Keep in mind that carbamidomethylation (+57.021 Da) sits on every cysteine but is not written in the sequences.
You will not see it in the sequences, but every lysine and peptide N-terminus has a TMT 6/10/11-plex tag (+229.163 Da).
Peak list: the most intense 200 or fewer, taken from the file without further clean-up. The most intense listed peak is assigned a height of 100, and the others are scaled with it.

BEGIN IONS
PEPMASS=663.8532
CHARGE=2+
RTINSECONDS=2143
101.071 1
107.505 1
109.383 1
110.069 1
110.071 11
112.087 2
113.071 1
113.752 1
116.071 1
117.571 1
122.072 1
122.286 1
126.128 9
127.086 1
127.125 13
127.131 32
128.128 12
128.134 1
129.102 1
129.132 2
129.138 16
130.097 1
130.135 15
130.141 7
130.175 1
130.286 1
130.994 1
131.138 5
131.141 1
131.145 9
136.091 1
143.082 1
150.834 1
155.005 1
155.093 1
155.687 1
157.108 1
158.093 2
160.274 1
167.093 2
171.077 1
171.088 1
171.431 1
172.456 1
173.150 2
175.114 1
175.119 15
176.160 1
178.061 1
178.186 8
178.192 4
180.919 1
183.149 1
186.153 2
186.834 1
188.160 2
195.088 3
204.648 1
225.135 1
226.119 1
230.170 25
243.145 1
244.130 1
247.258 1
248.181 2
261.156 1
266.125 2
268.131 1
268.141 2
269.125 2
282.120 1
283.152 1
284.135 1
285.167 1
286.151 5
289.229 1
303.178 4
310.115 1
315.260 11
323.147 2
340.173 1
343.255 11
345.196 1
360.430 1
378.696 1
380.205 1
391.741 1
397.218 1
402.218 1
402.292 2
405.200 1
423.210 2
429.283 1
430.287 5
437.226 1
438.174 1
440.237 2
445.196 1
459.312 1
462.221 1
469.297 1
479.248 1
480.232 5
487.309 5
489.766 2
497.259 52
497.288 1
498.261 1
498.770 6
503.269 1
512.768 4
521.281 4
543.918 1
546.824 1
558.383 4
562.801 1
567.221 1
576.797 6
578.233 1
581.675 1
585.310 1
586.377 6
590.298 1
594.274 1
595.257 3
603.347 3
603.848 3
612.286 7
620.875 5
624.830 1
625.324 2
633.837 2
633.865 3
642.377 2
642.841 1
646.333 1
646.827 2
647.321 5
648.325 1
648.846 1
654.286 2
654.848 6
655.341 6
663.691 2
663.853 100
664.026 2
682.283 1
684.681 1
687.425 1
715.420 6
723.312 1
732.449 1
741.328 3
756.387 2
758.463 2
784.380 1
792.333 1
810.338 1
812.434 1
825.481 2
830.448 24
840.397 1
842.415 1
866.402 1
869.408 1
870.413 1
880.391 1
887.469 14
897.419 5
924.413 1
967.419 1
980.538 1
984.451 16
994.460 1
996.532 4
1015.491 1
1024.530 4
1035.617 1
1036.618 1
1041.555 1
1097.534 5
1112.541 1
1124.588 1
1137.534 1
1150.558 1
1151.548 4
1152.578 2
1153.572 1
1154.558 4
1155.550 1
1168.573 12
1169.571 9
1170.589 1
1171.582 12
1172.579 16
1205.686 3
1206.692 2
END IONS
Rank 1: LSGVEDGHQR (near certain, 99%)
Molecular formula: C52[13C]4H92N17[15N]O19
Mass error: +2.1 ppm
Backbone bonds with an ion: 9 of 9
Source protein: Collagen alpha-1(XV) chain (COL15A1, P39059)
Location: 124-133
Organism: Homo sapiens
Neutral mass: 1325.692 Da
Residues the ladder does not order: none
Assignments: 101.071 imm Q, 110.071 imm H, 112.087 imm R-NH3, 126.128 tag reporter, 127.125 tag reporter, 127.131 tag reporter, 128.128 tag reporter, 128.134 tag reporter, 129.132 tag reporter, 129.138 tag reporter, 130.135 tag reporter, 130.141 tag reporter, 131.138 tag reporter, 131.141 tag reporter, 131.145 tag reporter, 157.108 y1-H2O, 158.093 y1-NH3, 167.093 int GH-CO, 175.119 y1, 195.088 int GH, 226.119 int SGV-H2O, 230.170 whole tag, 244.130 int SGV, 266.125 int HQ, 285.167 y2-H2O, 286.151 y2-NH3, 303.178 y2, 310.115 int DGH, 315.260 a1, 323.147 int GHQ, 343.255 b1, 402.292 a2, 423.210 y3-NH3, 430.287 b2, 438.174 int DGHQ, 440.237 y3, 459.312 a3, 469.297 b3-H2O, 479.248 y4-H2O, 480.232 y4-NH3, 487.309 b3, 497.259 y4, 498.261 y4 isotope, 512.768 b8²⁺, 558.383 a4, 576.797 b9²⁺, 586.377 b4, 594.274 y5-H2O, 595.257 y5-NH3, 612.286 y5, 654.848 precursor-H2O²⁺, 655.341 precursor-NH3²⁺, 663.853 precursor²⁺, 687.425 a5, 715.420 b5, 723.312 y6-H2O, 741.328 y6, 812.434 b6-H2O, 830.448 b6, 840.397 y7, 880.391 y8-NH3, 887.469 b7, 897.419 y8, 967.419 y9-NH3, 984.451 y9, 996.532 a8, 1024.530 b8, 1124.588 a9, 1152.578 b9, 1153.572 b9 isotope

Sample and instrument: Organism: Homo sapiens. Proteins were cut into peptides with trypsin. Peptides were fragmented with HCD and the spectra were recorded on Q Exactive.